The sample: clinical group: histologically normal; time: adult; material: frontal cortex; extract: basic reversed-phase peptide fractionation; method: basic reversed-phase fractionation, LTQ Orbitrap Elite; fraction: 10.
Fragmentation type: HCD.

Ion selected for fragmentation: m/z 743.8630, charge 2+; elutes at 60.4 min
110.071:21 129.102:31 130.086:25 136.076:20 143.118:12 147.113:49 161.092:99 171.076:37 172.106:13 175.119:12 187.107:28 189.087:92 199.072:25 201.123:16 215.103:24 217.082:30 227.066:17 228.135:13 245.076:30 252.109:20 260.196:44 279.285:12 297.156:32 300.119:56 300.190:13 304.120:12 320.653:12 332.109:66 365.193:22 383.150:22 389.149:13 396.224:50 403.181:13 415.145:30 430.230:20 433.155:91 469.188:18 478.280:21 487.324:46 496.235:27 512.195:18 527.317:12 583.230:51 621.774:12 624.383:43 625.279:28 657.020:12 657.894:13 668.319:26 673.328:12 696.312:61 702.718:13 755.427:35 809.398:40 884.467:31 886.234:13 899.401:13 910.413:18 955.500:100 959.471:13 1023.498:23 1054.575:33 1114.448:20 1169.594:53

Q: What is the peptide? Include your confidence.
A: TSEDVAEMHNILK
Estimated confidence: very strong, 99%
Competing matches: -

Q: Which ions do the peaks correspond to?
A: imm(H) = 110.071, y1-H2O+ = 129.102, y1-NH3+ = 130.086, y1+ = 147.113, a2+ = 161.092, b2-H2O+ = 171.076, internal DV-CO = 187.107, b2+ = 189.087, internal SE-H2O = 199.072, internal DV = 215.103, internal SE = 217.082, internal ED-H2O = 227.066, internal NI = 228.135, internal ED = 245.076, internal HN = 252.109, y2+ = 260.196, b3-H2O+ = 300.119, internal SED = 332.109, internal HNI = 365.193, internal MHN = 383.150, b4-H2O+ = 415.145, b4+ = 433.155, internal AEMH = 469.188, internal HNIL = 478.280, y4+ = 487.324, internal MHNI = 496.235, internal EMHN = 512.195, y5+ = 624.383, y6+ = 755.427, y7+ = 884.467, y8+ = 955.500, y9+ = 1054.575, b10+ = 1114.448, y10+ = 1169.594

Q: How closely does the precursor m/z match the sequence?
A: Compared with the calculated m/z (743.8639), the error amounts to -1.3 ppm.

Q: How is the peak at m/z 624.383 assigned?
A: What appears at m/z 624.383 is y5+, namely the last 5 residues (HNILK), charge 1+.